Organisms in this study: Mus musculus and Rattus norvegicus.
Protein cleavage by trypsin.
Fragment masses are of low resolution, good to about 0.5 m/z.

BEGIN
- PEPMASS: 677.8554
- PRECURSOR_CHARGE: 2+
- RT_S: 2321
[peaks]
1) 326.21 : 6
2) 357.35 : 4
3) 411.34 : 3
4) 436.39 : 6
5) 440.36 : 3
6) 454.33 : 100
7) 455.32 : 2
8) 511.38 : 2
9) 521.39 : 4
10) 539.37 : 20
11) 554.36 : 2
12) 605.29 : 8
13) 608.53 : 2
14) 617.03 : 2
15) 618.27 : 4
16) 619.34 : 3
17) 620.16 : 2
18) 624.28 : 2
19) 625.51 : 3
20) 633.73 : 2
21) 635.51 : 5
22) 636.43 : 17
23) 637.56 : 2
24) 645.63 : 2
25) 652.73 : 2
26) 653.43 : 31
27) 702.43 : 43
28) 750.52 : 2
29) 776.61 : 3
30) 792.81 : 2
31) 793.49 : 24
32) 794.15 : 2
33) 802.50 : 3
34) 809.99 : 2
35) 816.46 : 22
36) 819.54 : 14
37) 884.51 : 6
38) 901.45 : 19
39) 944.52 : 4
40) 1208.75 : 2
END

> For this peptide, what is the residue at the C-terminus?
Lysine [K].

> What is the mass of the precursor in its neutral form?
That works out to 1353.696 Da: (m/z − 1.00728) × 2.

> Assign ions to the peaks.
357.35 is y(3) +PLK; 454.33 is y(4) +P; 605.29 is y(5) +C[Trioxidation]; 702.43 is y(6) +P; 816.46 is y(7) +N; 944.52 is y(8) +Q; 411.34 is b(4); 539.37 is b(5) +Q; 653.43 is b(6) +N; 750.52 is b(7) +P; 901.45 is b(8) +C[Trioxidation]; 1208.75 is b(11) +PPL; 436.39 is y(4)-H2O; 521.39 is b(5)-H2O; 635.51 is b(6)-H2O; 636.43 is b(6)-NH3; 884.51 is b(8)-NH3; 625.51 is a(6); 455.32 is y(4) iso1; 637.56 is b(6)-NH3 iso1

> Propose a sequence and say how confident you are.
VPITQNPC[Trioxidation]PPLK, probability 90%

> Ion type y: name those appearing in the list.
y3, y4, y5, y6, y7 and y8.

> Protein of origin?
Ig-like domain-containing protein (Q9D8L4, Mus musculus), residues 239 to 250 (not unique: other genes encoding it, 3).